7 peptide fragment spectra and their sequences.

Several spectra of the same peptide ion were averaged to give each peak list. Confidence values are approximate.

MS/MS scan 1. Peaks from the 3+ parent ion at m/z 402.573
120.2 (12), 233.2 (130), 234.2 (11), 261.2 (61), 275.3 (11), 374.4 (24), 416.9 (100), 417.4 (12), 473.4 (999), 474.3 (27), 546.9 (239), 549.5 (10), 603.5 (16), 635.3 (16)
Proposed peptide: LFLGPEFVRK (confidence 90%)
PTMs: none
Elemental formula: C59H92N14O13
Matched intensity: 94%
Backbone bonds with an ion: 4 of 9
Species: Schizosaccharomyces pombe
Fragment ions: y(4) 549.5; y(7)++ 416.9; y(8)++ 473.4; y(9)++ 546.9; b(2) 261.2; b(3) 374.4; a(2) 233.2; F immonium 120.2

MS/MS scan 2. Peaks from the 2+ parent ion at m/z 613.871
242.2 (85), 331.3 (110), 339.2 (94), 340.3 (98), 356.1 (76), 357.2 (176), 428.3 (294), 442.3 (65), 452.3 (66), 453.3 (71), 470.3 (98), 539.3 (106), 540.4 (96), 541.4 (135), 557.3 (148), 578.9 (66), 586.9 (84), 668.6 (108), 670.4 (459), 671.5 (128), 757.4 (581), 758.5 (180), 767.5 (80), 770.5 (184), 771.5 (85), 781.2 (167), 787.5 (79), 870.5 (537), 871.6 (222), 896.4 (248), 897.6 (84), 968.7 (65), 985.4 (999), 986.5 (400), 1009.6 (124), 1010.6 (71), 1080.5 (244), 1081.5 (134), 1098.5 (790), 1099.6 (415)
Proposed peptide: KLDLSPIELAK (confidence 99%)
PTMs: none
Elemental formula: C56H99N13O17
Matched intensity: 77%
Backbone bonds with an ion: 8 of 10
Species: Schizosaccharomyces pombe
Fragment ions: y(3) 331.3; y(6) 670.4; y(7) 757.4; y(8) 870.5; y(9) 985.4; y(10) 1098.5; b(2) 242.2; b(3) 357.2; b(4) 470.3; b(5) 557.3; b(7) 767.5; b(8) 896.4; b(9) 1009.6; b(3)-H2O 339.2; b(3)-NH3 340.3; b(4)-H2O 452.3; b(4)-NH3 453.3; b(5)-H2O 539.3; y(6) isotope 671.5; y(7) isotope 758.5; y(8) isotope 871.6; b(8) isotope 897.6; y(9) isotope 986.5; b(9) isotope 1010.6; y(10) isotope 1099.6

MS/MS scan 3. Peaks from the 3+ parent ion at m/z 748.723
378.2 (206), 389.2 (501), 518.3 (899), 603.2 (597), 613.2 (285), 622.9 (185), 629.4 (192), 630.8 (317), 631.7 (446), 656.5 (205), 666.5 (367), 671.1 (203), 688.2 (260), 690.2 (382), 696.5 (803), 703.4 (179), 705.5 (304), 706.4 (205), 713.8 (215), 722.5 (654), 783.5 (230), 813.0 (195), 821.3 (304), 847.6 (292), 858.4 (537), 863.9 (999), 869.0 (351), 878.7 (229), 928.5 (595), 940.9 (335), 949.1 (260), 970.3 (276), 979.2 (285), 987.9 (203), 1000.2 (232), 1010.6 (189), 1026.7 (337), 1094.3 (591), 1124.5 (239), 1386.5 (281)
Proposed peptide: LNDFLSYIQYEINLETLR (confidence 99%)
PTMs: none
Elemental formula: C103H158N24O32
Matched intensity: 54%
Backbone bonds with an ion: 9 of 17
Species: Schizosaccharomyces pombe
Fragment ions: y(3) 389.2; y(4) 518.3; y(7) 858.4; y(11)++ 696.5; y(13)++ 821.3; b(5) 603.2; b(6) 690.2; b(9) 1094.3; b(10)++ 629.4; b(11) 1386.5; b(14)++ 863.9; b(15)++ 928.5; b(16)++ 979.2; y(5)-H2O 613.2; y(16)-H2O++ 1000.2; b(17)-H2O++ 1026.7

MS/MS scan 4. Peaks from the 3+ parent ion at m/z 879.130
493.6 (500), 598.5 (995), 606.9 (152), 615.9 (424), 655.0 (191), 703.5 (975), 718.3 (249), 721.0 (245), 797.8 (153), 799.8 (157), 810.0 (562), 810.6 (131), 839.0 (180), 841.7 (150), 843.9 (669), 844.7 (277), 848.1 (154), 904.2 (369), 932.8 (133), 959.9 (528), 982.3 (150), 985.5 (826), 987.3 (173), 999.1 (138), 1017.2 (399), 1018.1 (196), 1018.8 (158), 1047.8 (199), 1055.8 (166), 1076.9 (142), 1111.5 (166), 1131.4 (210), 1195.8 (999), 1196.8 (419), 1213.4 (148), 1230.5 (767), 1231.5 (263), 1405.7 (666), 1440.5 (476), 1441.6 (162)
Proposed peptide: NM(ox)LEDVGEINVPIPLPNVSSNVLR (confidence 90%)
PTMs: oxidation on M2
Elemental formula: C114H191N31O38S
Matched intensity: 72%
Backbone bonds with an ion: 8 of 23
Species: Schizosaccharomyces pombe
Fragment ions: y(9) 985.5; y(11) 1195.8; y(11)++ 598.5; y(12)++ 655.0; y(13) 1405.7; y(13)++ 703.5; y(15)++ 810.0; y(18)++ 959.9; b(6) 718.3; b(8) 904.2; b(9) 1017.2; b(10) 1131.4; b(11) 1230.5; b(11)++ 615.9; b(13) 1440.5; b(13)++ 721.0; b(11)-NH3 1213.4; b(9) isotope 1018.1; y(11) isotope 1196.8; b(11) isotope 1231.5; b(13) isotope 1441.6

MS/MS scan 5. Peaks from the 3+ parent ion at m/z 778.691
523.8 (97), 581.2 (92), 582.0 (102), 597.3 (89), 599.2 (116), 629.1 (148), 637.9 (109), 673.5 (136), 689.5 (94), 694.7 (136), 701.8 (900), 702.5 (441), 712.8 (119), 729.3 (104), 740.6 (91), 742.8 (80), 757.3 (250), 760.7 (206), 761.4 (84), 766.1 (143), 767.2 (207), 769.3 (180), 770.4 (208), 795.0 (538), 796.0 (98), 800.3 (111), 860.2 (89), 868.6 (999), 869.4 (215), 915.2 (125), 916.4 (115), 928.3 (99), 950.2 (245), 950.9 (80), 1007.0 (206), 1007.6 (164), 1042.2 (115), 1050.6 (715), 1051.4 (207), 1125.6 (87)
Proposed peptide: SFSNYFWGANDEGYHALLSR (confidence 99%)
PTMs: none
Elemental formula: C107H144N28O32
Matched intensity: 50%
Backbone bonds with an ion: 8 of 19
Species: Schizosaccharomyces pombe
Fragment ions: y(11)++ 637.9; y(12)++ 673.5; y(13)++ 701.8; y(14)++ 795.0; y(15)++ 868.6; y(16)++ 950.2; y(17)++ 1007.0; y(18)++ 1050.6; b(5) 599.2; b(5)-H2O or y(10)++ 581.2; b(6)-NH3 or b(13)-H2O++ 729.3

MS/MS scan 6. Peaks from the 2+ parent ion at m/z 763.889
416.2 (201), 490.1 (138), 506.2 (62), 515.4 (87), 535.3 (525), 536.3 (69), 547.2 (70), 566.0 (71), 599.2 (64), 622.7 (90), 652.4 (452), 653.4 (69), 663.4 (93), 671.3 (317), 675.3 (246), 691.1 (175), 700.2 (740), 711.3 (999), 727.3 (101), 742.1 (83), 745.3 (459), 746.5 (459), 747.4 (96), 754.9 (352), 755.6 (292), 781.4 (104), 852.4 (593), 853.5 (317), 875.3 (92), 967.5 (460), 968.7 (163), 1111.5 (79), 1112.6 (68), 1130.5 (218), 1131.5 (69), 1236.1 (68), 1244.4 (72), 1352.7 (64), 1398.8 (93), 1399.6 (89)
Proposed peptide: KGPNYDAEHVAAVR (confidence 99%)
PTMs: none
Elemental formula: C66H103N21O21
Matched intensity: 60%
Backbone bonds with an ion: 11 of 13
Species: Schizosaccharomyces pombe
Fragment ions: y(4) 416.2; y(5) 515.4; y(6) 652.4; y(7) 781.4; y(8) 852.4; y(9) 967.5; y(10) 1130.5; y(10)++ 566.0; y(11)++ 622.7; y(12)++ 671.3; y(13) 1398.8; y(13)++ 700.2; b(6) 675.3; b(7) 746.5; b(8) 875.3; b(10) 1111.5; b(13) 1352.7; b(10)-H2O++ 547.2; parent-H2O++ 754.9; y(6) isotope 653.4; b(7) isotope 747.4; y(8) isotope 853.5; y(10) isotope 1131.5

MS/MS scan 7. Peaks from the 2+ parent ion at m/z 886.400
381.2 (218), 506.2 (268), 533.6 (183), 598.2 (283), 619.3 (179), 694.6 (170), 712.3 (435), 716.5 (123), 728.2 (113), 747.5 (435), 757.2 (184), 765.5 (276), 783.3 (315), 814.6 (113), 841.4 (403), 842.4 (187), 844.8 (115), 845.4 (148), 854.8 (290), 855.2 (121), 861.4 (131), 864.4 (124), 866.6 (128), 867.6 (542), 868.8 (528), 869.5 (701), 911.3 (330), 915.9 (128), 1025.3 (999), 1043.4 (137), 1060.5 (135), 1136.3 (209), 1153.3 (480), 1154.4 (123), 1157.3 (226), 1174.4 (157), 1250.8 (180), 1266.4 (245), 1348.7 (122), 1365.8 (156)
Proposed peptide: MFQVIQNQANGC(cam)SM(ox)K (confidence 99%)
PTMs: carbamidomethylation on C12 and oxidation on M14
Elemental formula: C72H118N22O24S3
Matched intensity: 49%
Backbone bonds with an ion: 9 of 14
Species: Schizosaccharomyces pombe
Fragment ions: y(3) 381.2; y(5) 598.2; y(6) 712.3; y(7) 783.3; y(8) 911.3; y(9) 1025.3; y(10) 1153.3; y(11) 1266.4; y(12) 1365.8; b(4) 506.2; b(5) 619.3; b(7) 861.4; b(9) 1060.5; b(10) 1174.4; b(9)-NH3 1043.4; b(6) or y(13)++ 747.5; y(10) isotope 1154.4

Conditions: The sample derives from Schizosaccharomyces pombe. Fragmentation = CID. Fragment tolerance: 0.5 m/z.